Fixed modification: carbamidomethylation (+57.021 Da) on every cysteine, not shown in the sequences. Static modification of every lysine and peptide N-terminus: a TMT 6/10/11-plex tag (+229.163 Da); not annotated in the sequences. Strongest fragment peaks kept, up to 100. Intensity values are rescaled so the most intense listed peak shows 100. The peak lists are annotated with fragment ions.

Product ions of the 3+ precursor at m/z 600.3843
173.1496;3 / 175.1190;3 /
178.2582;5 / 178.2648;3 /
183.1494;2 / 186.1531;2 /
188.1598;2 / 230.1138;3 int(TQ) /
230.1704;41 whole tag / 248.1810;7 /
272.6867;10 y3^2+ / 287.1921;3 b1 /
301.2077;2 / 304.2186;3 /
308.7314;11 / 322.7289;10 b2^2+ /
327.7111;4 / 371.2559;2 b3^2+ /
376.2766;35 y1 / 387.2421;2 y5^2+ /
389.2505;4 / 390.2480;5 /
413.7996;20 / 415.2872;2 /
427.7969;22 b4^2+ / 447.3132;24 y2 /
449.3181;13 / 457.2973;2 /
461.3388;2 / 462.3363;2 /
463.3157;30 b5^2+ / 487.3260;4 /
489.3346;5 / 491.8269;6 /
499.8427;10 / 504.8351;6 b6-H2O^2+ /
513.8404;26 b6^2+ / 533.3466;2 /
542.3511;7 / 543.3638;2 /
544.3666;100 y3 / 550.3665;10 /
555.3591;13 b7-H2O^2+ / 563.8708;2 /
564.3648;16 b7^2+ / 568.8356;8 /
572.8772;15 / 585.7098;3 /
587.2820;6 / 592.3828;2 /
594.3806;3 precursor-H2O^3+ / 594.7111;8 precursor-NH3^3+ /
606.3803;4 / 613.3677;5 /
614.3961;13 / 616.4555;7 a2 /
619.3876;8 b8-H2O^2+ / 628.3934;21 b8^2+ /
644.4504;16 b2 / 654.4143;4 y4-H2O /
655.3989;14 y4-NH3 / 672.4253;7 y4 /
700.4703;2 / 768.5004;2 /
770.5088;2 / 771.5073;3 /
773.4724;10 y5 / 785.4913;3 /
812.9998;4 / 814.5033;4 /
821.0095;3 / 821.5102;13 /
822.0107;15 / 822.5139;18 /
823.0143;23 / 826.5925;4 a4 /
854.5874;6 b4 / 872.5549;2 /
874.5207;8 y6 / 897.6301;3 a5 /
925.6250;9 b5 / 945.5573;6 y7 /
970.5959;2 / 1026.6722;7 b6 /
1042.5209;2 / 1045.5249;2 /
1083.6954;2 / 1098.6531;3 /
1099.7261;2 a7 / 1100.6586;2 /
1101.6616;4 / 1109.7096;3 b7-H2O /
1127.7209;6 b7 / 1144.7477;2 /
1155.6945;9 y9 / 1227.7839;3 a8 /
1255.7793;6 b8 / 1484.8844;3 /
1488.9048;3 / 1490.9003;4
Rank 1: GKPLATTQPAK
Probability: 99%
Modified residues: only the fixed ones
Elemental formula: C73[13C]12H146N17[15N]3O21
Share of listed intensity explained: 61%
Backbone bonds with an ion: 10 of 10
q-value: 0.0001

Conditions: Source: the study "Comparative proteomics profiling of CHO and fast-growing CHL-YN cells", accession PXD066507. Material from Cricetulus griseus was analysed. Conditions of this sample: tmt channels: CHO-K1-IgG cells, CHL-YN-IgG cells, lung tissue (triplicates); fraction: 24. The digestion used trypsin. The spectra come from Orbitrap Fusion Lumos, and fragmentation was by HCD.